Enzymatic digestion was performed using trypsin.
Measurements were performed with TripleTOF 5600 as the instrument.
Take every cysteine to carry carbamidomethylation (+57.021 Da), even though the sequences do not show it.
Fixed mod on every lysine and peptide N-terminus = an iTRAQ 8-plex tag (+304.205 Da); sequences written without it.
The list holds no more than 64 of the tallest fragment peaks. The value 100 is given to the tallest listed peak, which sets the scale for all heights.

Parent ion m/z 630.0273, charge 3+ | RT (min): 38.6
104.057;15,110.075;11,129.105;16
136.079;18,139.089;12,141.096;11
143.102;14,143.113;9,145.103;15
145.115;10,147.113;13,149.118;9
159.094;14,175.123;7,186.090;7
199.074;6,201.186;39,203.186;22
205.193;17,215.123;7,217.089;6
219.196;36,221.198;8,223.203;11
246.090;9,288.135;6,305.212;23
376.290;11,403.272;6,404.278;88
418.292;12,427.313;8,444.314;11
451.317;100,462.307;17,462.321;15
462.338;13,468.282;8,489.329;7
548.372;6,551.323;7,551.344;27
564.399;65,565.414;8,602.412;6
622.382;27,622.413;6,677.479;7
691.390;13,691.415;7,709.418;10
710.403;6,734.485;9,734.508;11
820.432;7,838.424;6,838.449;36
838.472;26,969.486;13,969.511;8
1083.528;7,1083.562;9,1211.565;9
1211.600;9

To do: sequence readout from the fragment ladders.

For the precursor at m/z 630.0273 in charge state 3+, the neutral mass is 1887.060 Da.

y series, read from the C-terminus, beginning at water plus a proton (19.018):
y1 451.317: +432.299 = K(+304.21)
y2 564.399: +113.082 = L/I
y3 677.479: +113.080 = L/I
y4 734.508: +57.029 = G
How far from the last y ion to MH+? 1153.56 = a stretch that the mass alone does not identify

b ladder, starting at 1.007 for a proton, read from the N-terminus:
b1 404.278: +403.271 = V with the terminal +304.21
b2 551.344: +147.066 = F
b3 622.382: +71.038 = A
b4 709.418: +87.036 = S
b5 838.472: +129.054 = E
b6 969.511: +131.039 = M
b 1211.600: +242.089 = perhaps N + Q (order unknown)
Spacing between the final b ion and MH+ minus water: 658.46 = a stretch that the mass alone does not identify

From b 969.511, y 734.508 and the neutral mass: 185.06 = a stretch that the mass alone does not identify

These singly charged ions give only part of the sequence: VFASEM[185.06]GLLK. Each L may be isoleucine.

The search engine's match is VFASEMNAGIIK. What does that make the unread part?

185.06: NA, 185.080 by calculation
Its calculated mass is 1887.075 Da, and the precursor gives 1887.060.

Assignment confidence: firm
Fragment matches: 451.317 is y1, 564.399 is y2, 677.479 is y3, 734.508 is y4, 403.272 is y5++, 404.278 is b1, 551.344 is b2, 622.382 is b3, 709.418 is b4, 838.472 is b5, 969.511 is b6, 1083.528 is b7, 1211.600 is b9, 691.415 is b4-H2O, 376.290 is a1, 246.090 is int. MN, 305.212 is intact tag